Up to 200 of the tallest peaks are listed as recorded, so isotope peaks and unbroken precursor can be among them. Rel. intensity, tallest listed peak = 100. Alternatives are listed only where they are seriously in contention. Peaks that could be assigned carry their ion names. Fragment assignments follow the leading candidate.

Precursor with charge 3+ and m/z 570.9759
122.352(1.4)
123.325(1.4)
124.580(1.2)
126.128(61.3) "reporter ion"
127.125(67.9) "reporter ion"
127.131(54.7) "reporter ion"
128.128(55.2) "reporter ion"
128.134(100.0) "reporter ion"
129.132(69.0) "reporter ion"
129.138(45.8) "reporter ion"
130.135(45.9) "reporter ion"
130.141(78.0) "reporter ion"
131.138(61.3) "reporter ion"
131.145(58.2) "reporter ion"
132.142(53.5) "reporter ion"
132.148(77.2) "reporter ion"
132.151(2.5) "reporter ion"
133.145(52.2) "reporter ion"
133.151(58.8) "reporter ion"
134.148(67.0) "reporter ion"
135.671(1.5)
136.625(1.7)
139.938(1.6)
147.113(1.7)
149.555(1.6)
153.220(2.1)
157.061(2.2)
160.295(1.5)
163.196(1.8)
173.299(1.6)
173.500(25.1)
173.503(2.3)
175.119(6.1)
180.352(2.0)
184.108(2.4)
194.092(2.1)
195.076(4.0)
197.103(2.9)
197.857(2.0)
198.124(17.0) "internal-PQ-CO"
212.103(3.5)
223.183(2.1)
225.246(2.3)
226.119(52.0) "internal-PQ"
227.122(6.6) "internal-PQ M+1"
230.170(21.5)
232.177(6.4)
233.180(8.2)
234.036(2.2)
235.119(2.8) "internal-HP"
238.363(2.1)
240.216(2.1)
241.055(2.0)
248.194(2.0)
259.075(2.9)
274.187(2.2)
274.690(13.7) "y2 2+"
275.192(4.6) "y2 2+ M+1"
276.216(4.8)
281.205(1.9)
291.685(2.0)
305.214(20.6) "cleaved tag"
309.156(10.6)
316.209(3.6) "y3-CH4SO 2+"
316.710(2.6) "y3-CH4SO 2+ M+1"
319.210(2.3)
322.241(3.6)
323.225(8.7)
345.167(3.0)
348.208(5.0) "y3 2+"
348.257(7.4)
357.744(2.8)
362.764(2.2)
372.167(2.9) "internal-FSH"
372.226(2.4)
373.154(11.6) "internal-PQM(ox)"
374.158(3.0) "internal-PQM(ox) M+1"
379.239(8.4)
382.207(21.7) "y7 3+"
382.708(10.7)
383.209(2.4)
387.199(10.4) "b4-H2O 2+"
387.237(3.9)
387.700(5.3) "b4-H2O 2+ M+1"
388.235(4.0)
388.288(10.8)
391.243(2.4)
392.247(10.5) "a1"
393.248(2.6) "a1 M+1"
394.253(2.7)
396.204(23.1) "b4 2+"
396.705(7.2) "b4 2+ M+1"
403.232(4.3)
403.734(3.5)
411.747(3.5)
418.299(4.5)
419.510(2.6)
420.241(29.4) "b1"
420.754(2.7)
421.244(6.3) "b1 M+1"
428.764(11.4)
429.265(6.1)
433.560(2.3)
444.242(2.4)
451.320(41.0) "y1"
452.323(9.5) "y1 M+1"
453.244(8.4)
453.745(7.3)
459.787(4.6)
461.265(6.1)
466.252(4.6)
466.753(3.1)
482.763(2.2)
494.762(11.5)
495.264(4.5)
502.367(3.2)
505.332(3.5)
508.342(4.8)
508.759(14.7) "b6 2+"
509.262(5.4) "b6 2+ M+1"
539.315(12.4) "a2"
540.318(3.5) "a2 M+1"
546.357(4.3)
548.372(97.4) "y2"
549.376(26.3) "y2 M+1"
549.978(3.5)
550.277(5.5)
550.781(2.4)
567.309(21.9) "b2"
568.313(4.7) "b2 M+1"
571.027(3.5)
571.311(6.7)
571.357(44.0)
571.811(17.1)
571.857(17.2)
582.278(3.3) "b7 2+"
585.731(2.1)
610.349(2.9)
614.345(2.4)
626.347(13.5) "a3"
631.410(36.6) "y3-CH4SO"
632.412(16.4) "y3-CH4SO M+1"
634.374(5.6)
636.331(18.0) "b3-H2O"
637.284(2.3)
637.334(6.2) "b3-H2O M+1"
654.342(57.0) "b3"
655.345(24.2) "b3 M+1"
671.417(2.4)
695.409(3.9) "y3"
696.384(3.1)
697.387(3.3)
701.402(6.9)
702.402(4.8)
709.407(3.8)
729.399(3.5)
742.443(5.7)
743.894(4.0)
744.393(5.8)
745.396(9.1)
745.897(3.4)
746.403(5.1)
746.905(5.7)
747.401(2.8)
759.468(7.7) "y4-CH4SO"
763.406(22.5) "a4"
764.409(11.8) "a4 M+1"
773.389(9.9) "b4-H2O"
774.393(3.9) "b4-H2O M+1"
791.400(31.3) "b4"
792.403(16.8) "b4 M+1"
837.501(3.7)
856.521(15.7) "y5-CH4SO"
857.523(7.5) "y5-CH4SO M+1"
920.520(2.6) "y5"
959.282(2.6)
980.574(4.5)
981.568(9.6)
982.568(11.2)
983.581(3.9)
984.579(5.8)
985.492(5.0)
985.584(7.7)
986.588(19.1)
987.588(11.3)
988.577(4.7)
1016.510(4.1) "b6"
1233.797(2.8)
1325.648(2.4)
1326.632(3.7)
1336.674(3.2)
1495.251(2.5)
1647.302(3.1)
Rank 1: (tmtpro)-DFSHPQM(ox)PK(tmtpro) (prob. 99%)
Chemical formula: C64[13C]14H121N15[15N]4O21S
Monoisotopic mass: 1709.9056 Da
Precursor error: +0.1 ppm
Intensity explained: 74%
Bonds covered: 7 of 8
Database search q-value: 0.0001
From protein: T-complex protein 1 subunit epsilon (Cct5, Q68FQ0)
Species: Rattus norvegicus
Residues the ladder does not order: P5-Q6

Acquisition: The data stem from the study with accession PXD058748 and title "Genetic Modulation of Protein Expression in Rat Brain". Species of origin: Rattus norvegicus. Sample details: material: whole brain. enzyme=trypsin. Data were collected with HCD fragmentation on Orbitrap Fusion.